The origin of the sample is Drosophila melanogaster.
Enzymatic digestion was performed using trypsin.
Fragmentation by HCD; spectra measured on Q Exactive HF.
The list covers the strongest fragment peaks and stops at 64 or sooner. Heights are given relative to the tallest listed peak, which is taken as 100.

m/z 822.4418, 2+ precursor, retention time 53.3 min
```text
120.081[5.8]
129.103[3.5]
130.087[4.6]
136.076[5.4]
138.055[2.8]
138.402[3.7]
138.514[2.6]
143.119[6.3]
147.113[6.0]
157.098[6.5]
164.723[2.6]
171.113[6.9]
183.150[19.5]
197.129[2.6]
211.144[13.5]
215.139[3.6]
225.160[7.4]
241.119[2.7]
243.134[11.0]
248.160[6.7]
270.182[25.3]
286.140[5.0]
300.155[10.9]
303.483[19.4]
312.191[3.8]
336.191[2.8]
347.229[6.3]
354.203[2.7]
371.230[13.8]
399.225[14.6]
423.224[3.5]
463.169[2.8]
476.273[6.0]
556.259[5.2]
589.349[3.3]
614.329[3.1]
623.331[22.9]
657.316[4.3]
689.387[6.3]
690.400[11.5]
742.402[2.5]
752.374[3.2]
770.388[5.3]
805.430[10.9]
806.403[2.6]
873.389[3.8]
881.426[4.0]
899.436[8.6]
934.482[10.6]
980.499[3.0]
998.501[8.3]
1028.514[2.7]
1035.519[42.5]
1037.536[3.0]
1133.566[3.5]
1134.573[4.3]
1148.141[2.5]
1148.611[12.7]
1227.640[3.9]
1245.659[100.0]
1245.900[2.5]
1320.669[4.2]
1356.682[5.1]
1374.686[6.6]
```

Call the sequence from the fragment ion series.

The precursor m/z of 822.4418 at charge 2+ translates to a neutral mass of 1642.869 Da.

Reading the y ions from the C-terminus, with water plus a proton (19.018) as the start:
y1 147.113: +128.095 = K
y2 248.160: +101.047 = T
y3 347.229: +99.069 = V
y4 476.273: +129.044 = E
y5 589.349: +113.076 = L/I
y6 690.400: +101.051 = T
y7 805.430: +115.030 = D
y8 934.482: +129.052 = E
y9 1035.519: +101.037 = T
y10 1148.611: +113.092 = L/I
y11 1245.659: +97.048 = P
y12 1374.686: +129.027 = E
Subtracting the last y ion from MH+: 269.19 = a gap that fits L/I + R (order open)

b series | from N-terminus | start H+ (1.007):
b? 157.098: +156.091 = a gap that fits R, or G + V (order open)
b? 270.182: +113.084 = L/I
b? 399.225: +129.043 = E

Reading, N- to C-terminus: [gap 156.091]LEPLTEDTLEVTK (unresolved stretches are given as masses). L = Leu or Ile.

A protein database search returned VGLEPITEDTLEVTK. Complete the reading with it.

Gap 156.091 -> VG (156.090)
Its calculated mass is 1642.867 Da, and the precursor gives 1642.869.

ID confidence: 99%
Assignments: {"y(11)": 1245.659, "y(9)": 1035.519, "b(3)": 270.182, "y(11) 2+": 623.331, "internal PI-CO": 183.150, "b(4)": 399.225, "a(4)": 371.230, "internal PI": 211.144, "y(10)": 1148.611, "y(6)": 690.400, "internal LE": 243.134, "y(7)": 805.430, "internal GLE": 300.155, "y(8)": 934.482, "internal GL": 171.113, "y(2)": 248.160, "y(12)": 1374.686, "b(2)": 157.098, "internal GL-CO": 143.119, "y(3)": 347.229, "y(1)": 147.113, "y(4)": 476.273, "internal PITED": 556.259, "y(12)-H2O": 1356.682, "y(1)-NH3": 130.087, "y(11)-H2O": 1227.640, "internal PIT": 312.191, "internal IT": 215.139, "a(2)": 129.103, "y(5)": 589.349, "y(11)-H2O 2+": 614.329, "internal IT-H2O": 197.129}